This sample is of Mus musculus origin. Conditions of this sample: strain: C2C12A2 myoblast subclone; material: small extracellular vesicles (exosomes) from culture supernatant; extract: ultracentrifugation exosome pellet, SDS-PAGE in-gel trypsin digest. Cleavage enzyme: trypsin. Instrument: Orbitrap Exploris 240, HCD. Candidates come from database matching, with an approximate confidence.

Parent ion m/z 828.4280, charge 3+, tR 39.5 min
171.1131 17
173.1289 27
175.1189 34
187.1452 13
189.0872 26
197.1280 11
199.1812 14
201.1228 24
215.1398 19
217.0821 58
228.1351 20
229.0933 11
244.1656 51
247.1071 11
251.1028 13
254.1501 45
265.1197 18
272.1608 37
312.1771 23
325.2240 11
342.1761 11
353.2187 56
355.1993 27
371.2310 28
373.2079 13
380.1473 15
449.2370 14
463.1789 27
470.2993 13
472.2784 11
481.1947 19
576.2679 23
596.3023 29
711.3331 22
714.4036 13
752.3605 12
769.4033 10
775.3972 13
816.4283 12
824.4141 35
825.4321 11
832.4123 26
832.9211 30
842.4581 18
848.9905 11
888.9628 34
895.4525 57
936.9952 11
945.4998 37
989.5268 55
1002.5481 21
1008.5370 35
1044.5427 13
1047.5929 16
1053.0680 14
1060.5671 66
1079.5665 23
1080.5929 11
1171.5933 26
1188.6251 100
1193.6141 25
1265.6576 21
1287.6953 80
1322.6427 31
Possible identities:
  SEYTLLLNNLENAIALDFHHR	firm
Formula: C111H171N31O34
Theoretical neutral mass: 2482.2605 Da
Precursor mass error: +0.7 ppm
Explained intensity: 40%
Bond coverage: 18 of 20
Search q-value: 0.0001
From protein: Low-density lipoprotein receptor-related protein 4 (Lrp4, Q8VI56)
Residues: 458-478
Peak labels: 175.1189 = y1; 189.0872 = a2; 217.0821 = b2; 312.1771 = y2; 342.1761 = int(LNN); 380.1473 = b3; 449.2370 = y3; 463.1789 = b4-H2O; 481.1947 = b4; 576.2679 = b5-H2O; 596.3023 = y4; 711.3331 = y5; 775.3972 = y13^2; 824.4141 = y6; 832.4123 = y14^2; 832.9211 = y14^2+i; 888.9628 = y15^2; 895.4525 = y7; 936.9952 = y16-NH3^2; 945.4998 = y16^2; 1008.5370 = y8; 1079.5665 = y9; 1193.6141 = y10; 1322.6427 = y11